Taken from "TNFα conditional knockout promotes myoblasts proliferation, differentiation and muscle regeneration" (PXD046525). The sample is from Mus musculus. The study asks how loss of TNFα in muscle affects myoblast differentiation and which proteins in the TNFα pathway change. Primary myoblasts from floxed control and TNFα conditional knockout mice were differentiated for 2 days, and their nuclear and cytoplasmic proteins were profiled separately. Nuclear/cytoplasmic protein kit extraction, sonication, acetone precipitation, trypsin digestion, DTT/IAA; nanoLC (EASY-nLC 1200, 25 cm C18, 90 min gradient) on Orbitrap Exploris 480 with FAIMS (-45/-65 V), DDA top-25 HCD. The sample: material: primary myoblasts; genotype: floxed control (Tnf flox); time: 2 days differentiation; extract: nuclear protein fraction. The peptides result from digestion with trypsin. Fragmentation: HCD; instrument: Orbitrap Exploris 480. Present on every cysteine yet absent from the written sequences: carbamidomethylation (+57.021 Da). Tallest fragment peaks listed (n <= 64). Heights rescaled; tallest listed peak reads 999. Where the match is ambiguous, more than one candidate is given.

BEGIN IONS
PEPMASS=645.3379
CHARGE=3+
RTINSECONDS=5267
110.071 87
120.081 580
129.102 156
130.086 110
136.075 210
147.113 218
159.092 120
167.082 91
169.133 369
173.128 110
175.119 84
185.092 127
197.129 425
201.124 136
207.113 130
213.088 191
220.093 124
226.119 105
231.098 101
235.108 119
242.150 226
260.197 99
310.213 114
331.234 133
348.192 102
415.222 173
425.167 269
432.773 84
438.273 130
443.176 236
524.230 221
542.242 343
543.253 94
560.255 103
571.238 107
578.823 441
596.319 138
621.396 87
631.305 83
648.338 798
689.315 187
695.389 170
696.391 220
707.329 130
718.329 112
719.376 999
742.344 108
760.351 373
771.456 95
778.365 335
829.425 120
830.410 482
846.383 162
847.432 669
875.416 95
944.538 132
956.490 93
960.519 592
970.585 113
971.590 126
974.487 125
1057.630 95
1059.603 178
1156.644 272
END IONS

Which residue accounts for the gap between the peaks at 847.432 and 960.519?
The interval measures 113.087 and matches leucine or isoleucine (L/I), residue mass 113.084.

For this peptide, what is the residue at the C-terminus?
Lysine [K].

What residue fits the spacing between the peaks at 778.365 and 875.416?
The spacing of 97.051 matches proline (P), whose residue mass is 97.053.

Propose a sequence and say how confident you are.
ETETVFAPVIQAGMEALK
Assignment confidence: 0.99

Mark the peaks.
y1 = 147.113 | y2 = 260.197 | y3 = 331.234 | y6 = 648.338 | y7 = 719.376 | y8 = 847.432 | y9 = 960.519 | y11 = 1156.644 | y11++ = 578.823 | b2 = 231.098 | b5 = 560.255 | b6 = 707.329 | b7 = 778.365 | b8 = 875.416 | b9 = 974.487 | y1-H2O = 129.102 | y1-NH3 = 130.086 | y6-NH3 = 631.305 | y8-H2O = 829.425 | y8-NH3 = 830.410 | b2-H2O = 213.088 | b4-H2O = 443.176 | b5-H2O = 542.242 | b6-H2O = 689.315 | b7-H2O = 760.351 | internal PV-CO = 169.133 | internal TV-CO = 173.128 | internal PV = 197.129 | internal TV = 201.124 | internal IQ = 242.150 | internal PVI = 310.213 | internal TVF = 348.192 | internal PVIQ = 438.273 | Imm-F = 120.081

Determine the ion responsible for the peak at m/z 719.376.
m/z: 719.376 | Ion: y7 | Description: the last 7 residues (AGMEALK), charge 1+